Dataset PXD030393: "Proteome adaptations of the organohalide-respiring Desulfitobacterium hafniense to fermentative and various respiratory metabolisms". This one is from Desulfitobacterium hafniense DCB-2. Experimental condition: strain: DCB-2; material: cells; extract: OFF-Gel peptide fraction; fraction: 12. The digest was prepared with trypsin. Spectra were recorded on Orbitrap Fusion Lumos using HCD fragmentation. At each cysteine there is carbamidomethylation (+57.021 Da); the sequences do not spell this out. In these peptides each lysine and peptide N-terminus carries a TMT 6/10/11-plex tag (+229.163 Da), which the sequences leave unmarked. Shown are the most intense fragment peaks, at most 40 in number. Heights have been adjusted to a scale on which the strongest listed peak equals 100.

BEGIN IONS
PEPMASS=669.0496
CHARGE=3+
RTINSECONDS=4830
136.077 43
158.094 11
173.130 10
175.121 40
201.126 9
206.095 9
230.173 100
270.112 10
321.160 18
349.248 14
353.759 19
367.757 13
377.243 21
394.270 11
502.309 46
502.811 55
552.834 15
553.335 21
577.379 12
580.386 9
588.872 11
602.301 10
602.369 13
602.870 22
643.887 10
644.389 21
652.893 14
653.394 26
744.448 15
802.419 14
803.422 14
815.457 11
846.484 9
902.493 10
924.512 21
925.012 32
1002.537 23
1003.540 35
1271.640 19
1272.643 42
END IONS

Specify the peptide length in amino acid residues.
Number of residues: 13.

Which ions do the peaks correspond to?
136.077 → immonium Y
158.094 → y1-NH3
175.121 → y1
230.173 → intact tag
270.112 → internal-PGD
321.160 → y2-NH3
349.248 → a1
367.757 → b2^2
377.243 → b1
502.309 → b5^2
502.811 → b5^2 isotope
552.834 → b6^2
602.301 → y4
602.369 → b7^2
643.887 → b8-H2O^2
652.893 → b8^2
802.419 → y6
803.422 → y6 isotope
1002.537 → y8
1271.640 → y11

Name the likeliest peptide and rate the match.
FKPGDTVTVTYYR
Assignment confidence: 99%

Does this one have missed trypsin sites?
It has none.

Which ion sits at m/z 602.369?
Ion: b7^2. m/z: 602.369. Corresponds to the first 7 residues (FKPGDTV), charge 2+.